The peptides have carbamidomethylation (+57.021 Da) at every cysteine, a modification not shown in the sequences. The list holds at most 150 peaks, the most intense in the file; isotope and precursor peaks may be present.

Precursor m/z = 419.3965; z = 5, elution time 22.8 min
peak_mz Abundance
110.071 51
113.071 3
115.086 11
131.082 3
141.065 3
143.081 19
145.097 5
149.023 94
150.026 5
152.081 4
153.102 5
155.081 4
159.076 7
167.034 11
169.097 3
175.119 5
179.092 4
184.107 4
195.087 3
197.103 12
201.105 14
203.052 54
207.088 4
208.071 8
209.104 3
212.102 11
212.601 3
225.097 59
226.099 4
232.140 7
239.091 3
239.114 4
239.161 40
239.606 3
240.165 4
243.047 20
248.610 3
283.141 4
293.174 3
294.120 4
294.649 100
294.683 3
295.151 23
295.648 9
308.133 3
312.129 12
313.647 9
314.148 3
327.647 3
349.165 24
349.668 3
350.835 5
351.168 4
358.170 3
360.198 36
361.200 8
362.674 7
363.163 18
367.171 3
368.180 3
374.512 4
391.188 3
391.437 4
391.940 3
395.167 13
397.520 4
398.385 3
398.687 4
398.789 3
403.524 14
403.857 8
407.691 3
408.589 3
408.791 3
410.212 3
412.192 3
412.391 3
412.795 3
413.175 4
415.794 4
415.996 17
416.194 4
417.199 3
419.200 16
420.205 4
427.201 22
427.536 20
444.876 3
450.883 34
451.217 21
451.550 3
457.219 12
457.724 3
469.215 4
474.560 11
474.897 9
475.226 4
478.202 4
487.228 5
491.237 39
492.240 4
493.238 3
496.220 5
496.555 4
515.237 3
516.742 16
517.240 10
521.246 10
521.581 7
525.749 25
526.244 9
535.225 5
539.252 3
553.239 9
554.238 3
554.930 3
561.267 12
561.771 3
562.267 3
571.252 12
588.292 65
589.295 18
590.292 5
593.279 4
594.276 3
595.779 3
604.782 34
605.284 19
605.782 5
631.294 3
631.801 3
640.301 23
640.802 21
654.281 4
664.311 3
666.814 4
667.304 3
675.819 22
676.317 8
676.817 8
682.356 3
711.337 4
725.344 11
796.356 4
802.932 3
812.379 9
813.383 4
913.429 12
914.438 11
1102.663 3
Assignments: 175.119 -> y1, 232.140 -> y2, 360.198 -> y3, 491.237 -> y4, 588.292 -> y5, 294.649 -> y5^2, 725.344 -> y6, 812.379 -> y7, 913.429 -> y8, 457.219 -> y8^2, 525.749 -> y9^2, 350.835 -> y9^3, 561.267 -> y10^2, 374.512 -> y10^3, 604.782 -> y11^2, 403.524 -> y11^3, 640.301 -> y12^2, 427.201 -> y12^3, 675.819 -> y13^2, 450.883 -> y13^3, 711.337 -> y14^2, 474.560 -> y14^3, 225.097 -> b2, 312.129 -> b3, 413.175 -> b4, 571.252 -> b6, 407.691 -> b9^2, 516.742 -> y9-H2O^2, 595.779 -> y11-H2O^2, 631.294 -> y12-H2O^2, 666.814 -> y13-H2O^2, 667.304 -> y13-NH3^2, 207.088 -> b2-H2O, 294.120 -> b3-H2O, 395.167 -> b4-H2O, 496.220 -> b5-H2O, 248.610 -> b5-H2O^2, 553.239 -> b6-H2O, 654.281 -> b7-H2O, 327.647 -> b7-H2O^2, 363.163 -> b8-H2O^2, 796.356 -> b9-H2O, 398.687 -> b9-H2O^2, 197.103 -> a2, 415.794 -> precursor-H2O^5, 415.996 -> precursor-NH3^5, 115.086 -> AA-CO internal, 131.082 -> TG-CO internal, 141.065 -> TG-H2O internal, 143.081 -> AA internal, 159.076 -> TG internal, 209.104 -> AH internal, 239.114 -> HT internal, 367.171 -> ASAH internal, 110.071 -> immonium H, 226.099 -> b2 isotope, 295.151 -> y5^2 isotope, 351.168 -> y9^3 isotope, 361.200 -> y3 isotope, 403.857 -> y11^3 isotope, 416.194 -> precursor-NH3^5 isotope, 427.536 -> y12^3 isotope, 451.217 -> y13^3 isotope, 451.550 -> y13^3 2nd isotope, 457.724 -> y8^2 isotope, 474.897 -> y14^3 isotope, 492.240 -> y4 isotope, 517.240 -> y9-H2O^2 isotope, 554.238 -> b6-H2O isotope, 561.771 -> y10^2 isotope, 562.267 -> y10^2 2nd isotope, 589.295 -> y5 isotope, 605.284 -> y11^2 isotope, 605.782 -> y11^2 2nd isotope, 631.801 -> y12-H2O^2 isotope, 640.802 -> y12^2 isotope, 676.317 -> y13^2 isotope, 676.817 -> y13^2 2nd isotope, 813.383 -> y7 isotope, 914.438 -> y8 isotope
Candidates:
1) SHSTTGTAAASAHTSHPMQGR (99%)
Modified residues: none | Molecular formula: C83H133N31O31S | Precursor error: -2.1 ppm | Bonds covered: 18 of 20 | From protein: CD44 antigen (CD44, P16070) | Position in protein: 420-440 | Protein's organism: Homo sapiens

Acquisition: Sample organism: Homo sapiens. MS/MS fragmentation: HCD.